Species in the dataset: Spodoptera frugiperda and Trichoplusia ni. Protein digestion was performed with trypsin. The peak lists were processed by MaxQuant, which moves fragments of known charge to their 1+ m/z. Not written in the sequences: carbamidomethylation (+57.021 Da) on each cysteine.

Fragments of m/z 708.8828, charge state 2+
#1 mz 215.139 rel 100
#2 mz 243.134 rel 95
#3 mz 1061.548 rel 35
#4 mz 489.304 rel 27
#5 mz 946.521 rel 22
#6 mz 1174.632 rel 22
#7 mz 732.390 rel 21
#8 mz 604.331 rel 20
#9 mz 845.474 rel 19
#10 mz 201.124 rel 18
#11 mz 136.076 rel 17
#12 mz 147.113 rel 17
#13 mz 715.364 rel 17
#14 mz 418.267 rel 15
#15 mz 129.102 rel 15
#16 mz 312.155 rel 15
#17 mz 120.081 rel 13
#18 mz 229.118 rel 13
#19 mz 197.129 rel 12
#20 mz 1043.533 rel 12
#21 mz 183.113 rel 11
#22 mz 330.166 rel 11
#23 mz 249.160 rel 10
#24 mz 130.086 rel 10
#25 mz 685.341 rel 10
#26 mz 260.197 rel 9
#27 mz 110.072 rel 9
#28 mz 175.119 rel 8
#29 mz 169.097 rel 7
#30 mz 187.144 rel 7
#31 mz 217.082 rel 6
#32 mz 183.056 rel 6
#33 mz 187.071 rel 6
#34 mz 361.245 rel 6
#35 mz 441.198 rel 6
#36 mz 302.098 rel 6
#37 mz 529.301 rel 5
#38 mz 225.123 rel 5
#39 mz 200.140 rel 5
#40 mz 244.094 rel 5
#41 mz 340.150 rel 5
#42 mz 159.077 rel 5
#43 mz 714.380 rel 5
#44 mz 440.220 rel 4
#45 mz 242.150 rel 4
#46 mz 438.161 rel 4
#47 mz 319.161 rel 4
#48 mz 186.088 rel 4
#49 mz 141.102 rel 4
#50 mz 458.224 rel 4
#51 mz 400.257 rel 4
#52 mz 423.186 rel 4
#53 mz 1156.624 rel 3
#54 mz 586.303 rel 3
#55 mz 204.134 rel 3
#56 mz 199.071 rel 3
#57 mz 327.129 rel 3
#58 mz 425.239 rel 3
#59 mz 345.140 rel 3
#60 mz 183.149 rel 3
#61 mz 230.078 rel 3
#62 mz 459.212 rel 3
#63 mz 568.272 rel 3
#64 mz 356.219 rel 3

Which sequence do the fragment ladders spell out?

The precursor sits at m/z 708.8828 with charge 2+, so the neutral mass is 1415.751 Da.

The y series is read from the C-terminus and starts from water plus a proton (19.018):
y1 147.113: +128.095 = K
y2 260.197: +113.084 = L/I
y3 361.245: +101.048 = T
y4 418.267: +57.022 = G
y5 489.304: +71.037 = A
y6 604.331: +115.027 = D
y7 732.390: +128.059 = Q
y8 845.474: +113.084 = L/I
y9 946.521: +101.047 = T
y10 1061.548: +115.027 = D
y11 1174.632: +113.084 = L/I
MH+ - last y ion: 242.13 = a gap, perhaps E + L/I, or K + N

Start at 1.007 (a proton) and follow the b series from the N-terminus:
b2 243.134: +242.127 = a gap, perhaps E + L/I, or K + N
b3 356.219: +113.085 = L/I

These steps get as far as <gap 242.127>LDTLQDAGTLK, leaving the gaps open. L is written for L/I.

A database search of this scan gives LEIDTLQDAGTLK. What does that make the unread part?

242.127 = LE (calculated 242.127)
Its calculated mass is 1415.751 Da, and the precursor gives 1415.751.

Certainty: 0.99
Assigned peaks: 129.102 y1-H2O, 130.086 y1-NH3, 147.113 y1, 159.077 internal-GT, 187.071 internal-DA, 199.071 internal-DT-H2O, 201.124 internal-ID-CO, 215.139 a2, 217.082 internal-DT, 225.123 b2-H2O, 229.118 internal-ID, 242.150 internal-LQ, 243.134 b2, 244.094 internal-QD, 260.197 y2, 312.155 internal-IDT-H2O, 330.166 internal-IDT, 345.140 internal-DAGT, 356.219 b3, 361.245 y3, 400.257 y4-H2O, 418.267 y4, 458.224 internal-DTLQ, 459.212 internal-EIDT, 489.304 y5, 604.331 y6, 714.380 y7-H2O, 715.364 y7-NH3, 732.390 y7, 845.474 y8, 946.521 y9, 1043.533 y10-H2O, 1061.548 y10, 1156.624 y11-H2O, 1174.632 y11